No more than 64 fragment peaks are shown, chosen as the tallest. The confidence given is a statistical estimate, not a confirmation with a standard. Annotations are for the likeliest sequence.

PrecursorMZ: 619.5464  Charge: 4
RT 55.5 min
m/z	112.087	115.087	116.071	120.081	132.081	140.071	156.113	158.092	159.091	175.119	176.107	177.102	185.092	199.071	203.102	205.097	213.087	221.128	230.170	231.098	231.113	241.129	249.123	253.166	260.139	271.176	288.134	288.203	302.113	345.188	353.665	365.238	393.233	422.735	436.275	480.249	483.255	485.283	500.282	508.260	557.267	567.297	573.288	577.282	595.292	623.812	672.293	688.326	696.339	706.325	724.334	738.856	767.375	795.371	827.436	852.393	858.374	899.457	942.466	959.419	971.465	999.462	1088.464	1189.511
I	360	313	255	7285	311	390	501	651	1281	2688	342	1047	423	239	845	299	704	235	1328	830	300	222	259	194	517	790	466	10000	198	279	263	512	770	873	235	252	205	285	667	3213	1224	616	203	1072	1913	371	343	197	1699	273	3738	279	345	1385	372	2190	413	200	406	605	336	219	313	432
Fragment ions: 288.203 (y2), 120.081 (F immonium), 724.334 (b4), 508.260 (b2), 175.119 (y1), 852.393 (b6), 595.292 (b3), 696.339 (a4), 795.371 (b5), 230.170 (cleaved tag), 159.091 (W immonium), 577.282 (b3-H2O), 177.102 (internal GF-CO), 422.735 (y7++), 203.102 (internal TE-CO), 231.098 (internal TE), 271.176 (y2-NH3), 393.233 (b1), 213.087 (internal PD), 500.282 (y4), 158.092 (y1-NH3), 567.297 (a3), 260.139 (internal TW-CO), 365.238 (a1), 288.134 (internal TW), 185.092 (internal PD-CO), 942.466 (y8-NH3), 827.436 (y7-NH3), 623.812 (y10++), 112.087 (R-NH3 immonium), 767.375 (a5), 971.465 (a7), 231.113 (internal FT-H2O), 205.097 (internal GF), 345.188 (internal STR), 738.856 (y12++), 706.325 (b4-H2O), 249.123 (internal FT), 480.249 (y8++), 221.128 (internal FT-CO), 999.462 (b7), 483.255 (y4-NH3), 573.288 (y9++), 302.113 (internal WD), 688.326 (y11++)
First choice: [TMT6plex]-YDSEAGFTETWDSTRPDLR, 99%
Calculated monoisotopic mass: 2474.1553 Da
Precursor mass error: +0.5 ppm
Backbone bonds with an ion: 15 of 18
From protein: Cupin type-1 domain-containing protein (KIW84_032049, A0A9D4XTC5)
Position in protein: 51-69
Taxon: Pisum sativum
Order not shown by the fragments: S13-R15, P16-D17

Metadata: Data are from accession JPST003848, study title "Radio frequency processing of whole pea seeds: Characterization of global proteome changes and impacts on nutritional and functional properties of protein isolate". Sample from Lathyrus oleraceus subsp. oleraceus. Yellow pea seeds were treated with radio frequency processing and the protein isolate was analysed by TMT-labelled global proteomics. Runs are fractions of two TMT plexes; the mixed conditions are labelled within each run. The sample: material: seed protein isolate. enzyme=trypsin. Instrument: Q Exactive, HCD.